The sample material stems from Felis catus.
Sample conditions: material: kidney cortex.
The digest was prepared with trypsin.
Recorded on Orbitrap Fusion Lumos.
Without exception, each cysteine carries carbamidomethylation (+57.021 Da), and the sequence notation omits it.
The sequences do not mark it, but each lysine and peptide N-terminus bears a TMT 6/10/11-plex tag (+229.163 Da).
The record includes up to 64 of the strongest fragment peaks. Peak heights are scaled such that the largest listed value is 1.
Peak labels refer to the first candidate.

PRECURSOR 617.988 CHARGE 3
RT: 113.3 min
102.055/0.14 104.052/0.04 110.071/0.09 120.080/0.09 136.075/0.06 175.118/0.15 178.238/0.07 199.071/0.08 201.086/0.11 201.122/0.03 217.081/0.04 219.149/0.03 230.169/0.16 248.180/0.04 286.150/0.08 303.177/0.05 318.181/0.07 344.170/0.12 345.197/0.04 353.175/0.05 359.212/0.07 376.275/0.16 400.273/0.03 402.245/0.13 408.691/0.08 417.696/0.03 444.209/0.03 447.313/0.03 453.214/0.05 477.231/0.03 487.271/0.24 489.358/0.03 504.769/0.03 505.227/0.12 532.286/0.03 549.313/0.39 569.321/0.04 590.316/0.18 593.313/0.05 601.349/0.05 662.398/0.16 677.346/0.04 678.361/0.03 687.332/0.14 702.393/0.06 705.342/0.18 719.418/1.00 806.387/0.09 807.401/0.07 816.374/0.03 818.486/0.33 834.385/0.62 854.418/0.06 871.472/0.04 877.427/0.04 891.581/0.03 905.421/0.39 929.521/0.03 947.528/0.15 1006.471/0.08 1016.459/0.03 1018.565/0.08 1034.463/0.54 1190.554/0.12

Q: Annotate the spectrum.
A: 175.12 -> y1+ +R, 303.18 -> y2+ +Q, 402.25 -> y3+ +V, 549.31 -> y4+ +F, 662.40 -> y5+ +I, 719.42 -> y6+ +G, 818.49 -> y7+ +V, 947.53 -> y8+ +E, 1018.57 -> y9+ +A, 359.21 -> b1+ +E, 487.27 -> b2+ +Q, 705.34 -> b4+ +MS, 834.39 -> b5+ +E, 905.42 -> b6+ +A, 1034.46 -> b7+ +E, 1190.55 -> b9+ +VG, 286.15 -> y2-NH3+, 532.29 -> y4-NH3+, 702.39 -> y6-NH3+, 929.52 -> y8-H2O+, 687.33 -> b4-H2O+, 816.37 -> b5-H2O+, 1016.46 -> b7-H2O+, 590.32 -> a3+, 677.35 -> a4+, 806.39 -> a5+, 877.43 -> a6+, 1006.47 -> a7+, 199.07 -> internal SE-H2O, 201.09 -> internal EA, 217.08 -> internal SE, 318.18 -> internal GIF, 102.06 -> Imm-E, 104.05 -> Imm-M, 120.08 -> Imm-F, 230.17 -> intact tag

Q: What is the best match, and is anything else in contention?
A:
#1 EQMSEAEVGIFVQR	99%